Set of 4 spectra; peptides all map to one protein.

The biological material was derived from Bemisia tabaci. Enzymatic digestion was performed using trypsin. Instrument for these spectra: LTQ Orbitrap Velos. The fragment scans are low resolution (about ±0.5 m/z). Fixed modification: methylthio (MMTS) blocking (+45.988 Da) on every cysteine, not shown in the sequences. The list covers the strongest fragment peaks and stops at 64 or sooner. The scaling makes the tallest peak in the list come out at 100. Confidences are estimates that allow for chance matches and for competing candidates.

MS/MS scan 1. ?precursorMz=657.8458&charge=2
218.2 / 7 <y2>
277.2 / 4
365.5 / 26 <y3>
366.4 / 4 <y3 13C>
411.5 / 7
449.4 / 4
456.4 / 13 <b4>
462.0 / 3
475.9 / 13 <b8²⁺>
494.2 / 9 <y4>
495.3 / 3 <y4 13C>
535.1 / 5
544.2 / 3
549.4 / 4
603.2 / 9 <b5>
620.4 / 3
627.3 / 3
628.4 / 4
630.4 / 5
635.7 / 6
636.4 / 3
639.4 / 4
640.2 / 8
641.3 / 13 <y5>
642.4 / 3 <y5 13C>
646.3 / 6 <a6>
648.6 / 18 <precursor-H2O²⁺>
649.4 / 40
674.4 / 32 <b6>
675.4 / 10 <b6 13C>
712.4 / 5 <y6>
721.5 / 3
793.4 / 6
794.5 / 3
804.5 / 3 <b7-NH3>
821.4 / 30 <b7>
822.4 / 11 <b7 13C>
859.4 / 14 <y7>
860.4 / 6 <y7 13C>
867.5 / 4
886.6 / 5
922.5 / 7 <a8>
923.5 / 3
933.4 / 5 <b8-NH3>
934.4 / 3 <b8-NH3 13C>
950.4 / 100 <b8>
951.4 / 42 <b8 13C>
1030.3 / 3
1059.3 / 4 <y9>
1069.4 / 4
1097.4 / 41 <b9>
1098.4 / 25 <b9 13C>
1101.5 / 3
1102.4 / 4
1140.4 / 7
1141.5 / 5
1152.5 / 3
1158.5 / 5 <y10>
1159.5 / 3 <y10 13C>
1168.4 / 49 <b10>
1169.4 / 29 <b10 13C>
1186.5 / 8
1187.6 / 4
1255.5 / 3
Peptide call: RVAEFAFEFAK, 99%

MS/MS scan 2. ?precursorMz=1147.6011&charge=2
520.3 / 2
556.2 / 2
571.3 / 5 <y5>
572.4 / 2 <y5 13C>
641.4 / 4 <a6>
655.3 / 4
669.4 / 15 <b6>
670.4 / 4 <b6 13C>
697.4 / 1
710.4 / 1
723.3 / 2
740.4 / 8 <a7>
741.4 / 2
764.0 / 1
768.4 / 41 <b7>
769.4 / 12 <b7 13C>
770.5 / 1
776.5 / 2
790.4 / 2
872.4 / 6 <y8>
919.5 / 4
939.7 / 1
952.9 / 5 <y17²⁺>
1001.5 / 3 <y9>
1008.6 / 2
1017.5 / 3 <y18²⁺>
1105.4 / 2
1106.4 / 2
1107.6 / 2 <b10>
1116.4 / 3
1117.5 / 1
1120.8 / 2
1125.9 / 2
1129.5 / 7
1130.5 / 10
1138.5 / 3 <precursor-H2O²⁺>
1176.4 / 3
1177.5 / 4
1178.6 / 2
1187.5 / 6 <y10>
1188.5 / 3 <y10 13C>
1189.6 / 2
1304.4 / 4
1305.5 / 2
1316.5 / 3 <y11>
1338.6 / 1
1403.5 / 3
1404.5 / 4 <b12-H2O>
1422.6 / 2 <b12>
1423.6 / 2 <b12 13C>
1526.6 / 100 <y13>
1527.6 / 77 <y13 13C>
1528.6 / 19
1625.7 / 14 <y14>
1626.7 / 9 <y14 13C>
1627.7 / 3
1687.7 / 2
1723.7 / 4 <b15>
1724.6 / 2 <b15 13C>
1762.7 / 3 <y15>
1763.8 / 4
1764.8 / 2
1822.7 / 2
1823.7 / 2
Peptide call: IFEAAHVPIEWESVDVTPVR, 90%

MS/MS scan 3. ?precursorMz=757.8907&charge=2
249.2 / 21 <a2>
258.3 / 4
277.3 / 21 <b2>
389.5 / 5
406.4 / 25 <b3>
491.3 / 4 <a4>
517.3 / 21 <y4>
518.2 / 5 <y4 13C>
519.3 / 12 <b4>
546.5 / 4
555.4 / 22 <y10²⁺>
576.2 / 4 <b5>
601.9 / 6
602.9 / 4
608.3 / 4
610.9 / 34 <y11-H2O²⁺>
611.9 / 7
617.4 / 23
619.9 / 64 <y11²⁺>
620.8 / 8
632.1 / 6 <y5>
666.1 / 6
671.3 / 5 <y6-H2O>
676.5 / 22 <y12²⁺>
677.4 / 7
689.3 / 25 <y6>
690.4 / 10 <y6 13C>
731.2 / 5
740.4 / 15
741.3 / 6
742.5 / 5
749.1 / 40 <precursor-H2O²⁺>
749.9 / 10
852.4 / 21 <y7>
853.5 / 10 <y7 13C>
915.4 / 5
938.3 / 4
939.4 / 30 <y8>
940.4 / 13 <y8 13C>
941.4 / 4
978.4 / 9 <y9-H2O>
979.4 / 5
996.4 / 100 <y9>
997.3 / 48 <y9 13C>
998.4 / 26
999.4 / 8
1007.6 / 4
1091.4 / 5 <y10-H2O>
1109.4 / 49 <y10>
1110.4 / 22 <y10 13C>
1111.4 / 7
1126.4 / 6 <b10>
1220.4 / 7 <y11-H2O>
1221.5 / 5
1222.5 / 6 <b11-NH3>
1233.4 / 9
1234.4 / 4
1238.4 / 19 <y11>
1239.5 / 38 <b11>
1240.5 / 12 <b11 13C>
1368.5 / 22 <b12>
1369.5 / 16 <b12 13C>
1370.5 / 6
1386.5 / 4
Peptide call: YLELGSYGDKIEK, 99%

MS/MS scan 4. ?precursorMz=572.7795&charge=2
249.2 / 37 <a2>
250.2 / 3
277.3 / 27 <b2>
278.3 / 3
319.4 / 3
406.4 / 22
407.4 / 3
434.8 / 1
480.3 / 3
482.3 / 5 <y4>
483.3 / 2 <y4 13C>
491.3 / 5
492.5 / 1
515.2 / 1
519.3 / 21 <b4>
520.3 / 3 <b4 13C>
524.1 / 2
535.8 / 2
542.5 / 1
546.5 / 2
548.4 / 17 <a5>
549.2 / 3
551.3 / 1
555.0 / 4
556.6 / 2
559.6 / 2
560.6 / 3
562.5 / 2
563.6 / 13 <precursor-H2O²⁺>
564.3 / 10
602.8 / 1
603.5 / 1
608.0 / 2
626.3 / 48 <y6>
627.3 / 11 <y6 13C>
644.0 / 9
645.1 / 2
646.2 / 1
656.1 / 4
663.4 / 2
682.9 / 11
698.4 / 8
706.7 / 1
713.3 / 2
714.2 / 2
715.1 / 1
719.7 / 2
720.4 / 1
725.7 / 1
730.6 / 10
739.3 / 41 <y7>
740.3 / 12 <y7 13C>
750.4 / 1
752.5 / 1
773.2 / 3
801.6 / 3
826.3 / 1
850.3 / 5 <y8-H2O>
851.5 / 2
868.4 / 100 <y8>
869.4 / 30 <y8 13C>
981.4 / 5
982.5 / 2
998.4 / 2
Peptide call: YLELGSYGDK, 99%

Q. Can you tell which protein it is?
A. Isocitrate dehydrogenase [NAD] subunit, mitochondrial (BEMITA_LOCUS4779, A0A9P0A730).

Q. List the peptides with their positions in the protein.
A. IFEAAHVPIEWESVDVTPVR (45-64), RVAEFAFEFAK (170-180), YLELGSYGDK (308-317), YLELGSYGDKIEK (308-320).

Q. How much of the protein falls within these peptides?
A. The covered part amounts to 44 of 354 residues (12%).